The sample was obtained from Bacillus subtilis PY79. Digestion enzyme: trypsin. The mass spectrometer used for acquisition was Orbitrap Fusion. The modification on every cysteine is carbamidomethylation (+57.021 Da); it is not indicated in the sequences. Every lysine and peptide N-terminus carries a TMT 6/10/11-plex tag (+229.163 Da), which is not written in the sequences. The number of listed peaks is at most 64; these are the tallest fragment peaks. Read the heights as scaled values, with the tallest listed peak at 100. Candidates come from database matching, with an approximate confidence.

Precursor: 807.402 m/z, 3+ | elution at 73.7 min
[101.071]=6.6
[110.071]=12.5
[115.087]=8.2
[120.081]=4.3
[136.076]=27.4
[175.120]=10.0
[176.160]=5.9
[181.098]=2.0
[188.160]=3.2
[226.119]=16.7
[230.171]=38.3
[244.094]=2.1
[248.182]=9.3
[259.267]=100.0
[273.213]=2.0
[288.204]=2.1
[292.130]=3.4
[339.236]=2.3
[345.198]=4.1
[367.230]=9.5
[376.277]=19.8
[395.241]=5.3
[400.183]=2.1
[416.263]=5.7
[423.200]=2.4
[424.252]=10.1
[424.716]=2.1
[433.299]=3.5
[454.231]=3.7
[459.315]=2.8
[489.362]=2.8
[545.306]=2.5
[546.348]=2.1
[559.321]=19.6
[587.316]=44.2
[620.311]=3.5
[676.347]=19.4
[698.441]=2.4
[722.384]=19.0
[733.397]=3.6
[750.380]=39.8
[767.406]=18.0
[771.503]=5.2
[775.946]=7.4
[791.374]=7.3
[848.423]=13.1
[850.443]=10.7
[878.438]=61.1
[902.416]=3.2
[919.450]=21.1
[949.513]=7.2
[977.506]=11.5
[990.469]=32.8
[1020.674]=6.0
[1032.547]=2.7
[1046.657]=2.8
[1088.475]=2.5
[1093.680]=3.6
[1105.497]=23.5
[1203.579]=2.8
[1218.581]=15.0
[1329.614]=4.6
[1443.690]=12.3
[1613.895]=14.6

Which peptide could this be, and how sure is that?
HGYYQVPQLDAQDMEQLR, 0.99

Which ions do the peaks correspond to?
175.120 y1 +R
288.204 y2 +L
416.263 y3 +Q
545.306 y4 +E
676.347 y5 +M
791.374 y6 +D
990.469 y8 +AQ
1105.497 y9 +D
1218.581 y10 +L
1443.690 y12 +PQ
367.230 b1 +H
424.252 b2 +G
587.316 b3 +Y
750.380 b4 +Y
878.438 b5 +Q
977.506 b6 +V
1088.475 y9-NH3
1329.614 y11-NH3
339.236 a1
559.321 a3
722.384 a4
850.443 a5
949.513 a6
226.119 internal-PQ
244.094 internal-QD
292.130 internal-YQ
454.231 internal-PQLD
101.071 immonium Q
110.071 immonium H
136.076 immonium Y
230.171 intact tag

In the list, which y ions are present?
y1, y2, y3, y4, y5, y6, y8, y9, y10 and y12.